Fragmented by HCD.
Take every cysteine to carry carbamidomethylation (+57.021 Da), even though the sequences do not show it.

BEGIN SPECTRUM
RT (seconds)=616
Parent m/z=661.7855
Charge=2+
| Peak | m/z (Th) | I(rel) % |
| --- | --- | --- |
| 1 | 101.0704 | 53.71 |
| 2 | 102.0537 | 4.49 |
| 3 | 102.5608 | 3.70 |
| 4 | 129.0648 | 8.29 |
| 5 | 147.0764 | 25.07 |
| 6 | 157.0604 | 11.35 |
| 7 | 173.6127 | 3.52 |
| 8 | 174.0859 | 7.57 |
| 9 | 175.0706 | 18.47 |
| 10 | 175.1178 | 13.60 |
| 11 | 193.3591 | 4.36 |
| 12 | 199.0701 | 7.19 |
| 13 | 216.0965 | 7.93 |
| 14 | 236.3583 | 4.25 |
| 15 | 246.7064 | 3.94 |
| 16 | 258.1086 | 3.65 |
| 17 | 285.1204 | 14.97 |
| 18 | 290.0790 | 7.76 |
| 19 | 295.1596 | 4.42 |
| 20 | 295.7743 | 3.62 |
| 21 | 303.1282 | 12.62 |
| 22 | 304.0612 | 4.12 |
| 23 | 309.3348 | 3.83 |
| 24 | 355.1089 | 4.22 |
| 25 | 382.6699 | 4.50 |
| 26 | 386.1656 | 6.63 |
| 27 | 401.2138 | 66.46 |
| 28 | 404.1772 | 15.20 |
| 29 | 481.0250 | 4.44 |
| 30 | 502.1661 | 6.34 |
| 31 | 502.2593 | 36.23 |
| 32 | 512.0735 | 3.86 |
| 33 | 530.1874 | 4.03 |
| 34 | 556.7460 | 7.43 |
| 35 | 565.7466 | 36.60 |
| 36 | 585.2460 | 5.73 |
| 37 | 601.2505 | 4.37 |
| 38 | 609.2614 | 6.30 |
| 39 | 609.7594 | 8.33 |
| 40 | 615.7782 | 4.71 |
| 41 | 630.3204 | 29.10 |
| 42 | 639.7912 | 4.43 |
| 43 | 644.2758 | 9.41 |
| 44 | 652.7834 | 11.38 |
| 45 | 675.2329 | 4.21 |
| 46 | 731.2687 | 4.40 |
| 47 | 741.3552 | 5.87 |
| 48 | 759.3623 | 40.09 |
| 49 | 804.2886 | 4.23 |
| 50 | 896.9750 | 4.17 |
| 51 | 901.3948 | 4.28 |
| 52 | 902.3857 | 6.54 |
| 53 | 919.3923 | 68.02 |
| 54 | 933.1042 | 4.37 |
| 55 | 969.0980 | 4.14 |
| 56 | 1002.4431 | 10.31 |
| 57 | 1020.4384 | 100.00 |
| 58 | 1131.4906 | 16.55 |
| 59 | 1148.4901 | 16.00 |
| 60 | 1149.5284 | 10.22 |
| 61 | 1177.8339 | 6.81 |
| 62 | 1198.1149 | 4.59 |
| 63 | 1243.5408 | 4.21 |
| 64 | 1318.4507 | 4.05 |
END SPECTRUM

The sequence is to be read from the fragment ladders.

Precursor m/z 661.7855, charge 2+, neutral mass 1321.556 Da.

Starting from water plus a proton (19.018), the y series reads from the C-terminus:
y1 175.1178: +156.1000 = R
y3 401.2138: +226.0960 = a gap (could be E + P, in either order)
y4 502.2593: +101.0455 = T
y5 630.3204: +128.0611 = Q
y6 759.3623: +129.0419 = E
y7 919.3923: +160.0300 = C(+57.02)
y8 1020.4384: +101.0461 = T
y9 1148.4901: +128.0517 = Q
Delta mass, final y ion to intact peptide (MH+): 174.07 = a mass that would fit S + S

b ions, from the N-terminus, starting at a proton (1.007):
b2 175.0706: +174.0633 = a mass that would fit S + S
b3 303.1282: +128.0576 = Q
b4 404.1772: +101.0490 = T

Combined: <174.0633>QTCEQT<226.0960>R. These steps give only the mass of each gap.

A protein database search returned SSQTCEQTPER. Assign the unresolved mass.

174.0633: SS, 174.064 by calculation
226.0960: PE, 226.095 by calculation
Its calculated mass is 1321.557 Da, and the precursor gives 1321.556.

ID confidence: secure, 99%
Identified fragments: 175.1178: y1, 401.2138: y3, 502.2593: y4, 630.3204: y5, 759.3623: y6, 919.3923: y7, 1020.4384: y8, 1148.4901: y9, 175.0706: b2, 303.1282: b3, 404.1772: b4, 741.3552: y6-H2O, 565.7466: y9-H2O++, 609.2614: y10-H2O++, 609.7594: y10-NH3++, 157.0604: b2-H2O, 285.1204: b3-H2O, 386.1656: b4-H2O, 675.2329: b6-H2O, 804.2886: b7-NH3, 147.0764: a2, 652.7834: precursor-H2O++, 216.0965: int(SQ), 258.1086: int(EQ), 290.0790: int(CE), 101.0704: immonium Q, 102.0537: immonium E